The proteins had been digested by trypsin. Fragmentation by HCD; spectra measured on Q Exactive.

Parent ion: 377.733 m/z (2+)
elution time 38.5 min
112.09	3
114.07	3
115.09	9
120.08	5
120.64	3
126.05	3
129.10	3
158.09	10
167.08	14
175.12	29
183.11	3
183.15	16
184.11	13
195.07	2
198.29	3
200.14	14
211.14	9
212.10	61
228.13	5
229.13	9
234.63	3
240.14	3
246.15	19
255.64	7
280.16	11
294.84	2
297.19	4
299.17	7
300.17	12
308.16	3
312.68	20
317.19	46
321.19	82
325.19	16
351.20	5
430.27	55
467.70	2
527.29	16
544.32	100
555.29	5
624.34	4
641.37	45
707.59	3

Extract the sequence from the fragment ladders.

For precursor m/z 377.733 and charge 2+: neutral mass 753.451 Da.

y ladder from the C-terminus, baseline water + proton = 19.018:
y1 175.12: +156.10 = R
y2 246.15: +71.03 = A
y3 317.19: +71.04 = A
y4 430.27: +113.08 = L/I
y5 544.32: +114.05 = N
y6 641.37: +97.05 = P
Between the last y ion and the whole peptide (MH+): 113.09 = L/I

For the b series, read from the N-terminus and start from a proton (1.007):
b2 211.14: +210.13 = a gap (could be L/I + P, in either order)
b3 325.19: +114.05 = N

Peptide match IPNLAAR; calc. mass 753.450 Da. Telling L from I takes more than these masses.

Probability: 0.99
Matched peaks:
| m/z | ion |
|---|---|
| 544.32 | y5 |
| 321.19 | y6^2 |
| 212.10 | int PN |
| 430.27 | y4 |
| 317.19 | y3 |
| 641.37 | y6 |
| 175.12 | y1 |
| 312.68 | y6-NH3^2 |
| 246.15 | y2 |
| 527.29 | y5-NH3 |
| 325.19 | b3 |
| 183.15 | a2 |
| 200.14 | int NL-CO |
| 184.11 | int PN-CO |
| 300.17 | y3-NH3 |
| 158.09 | y1-NH3 |
| 211.14 | b2 |
| 229.13 | y2-NH3 |
| 299.17 | int NLA |
| 228.13 | int NL |
| 297.19 | a3 |
| 624.34 | y6-NH3 |
| 308.16 | b3-NH3 |
| 112.09 | imm R-NH3 |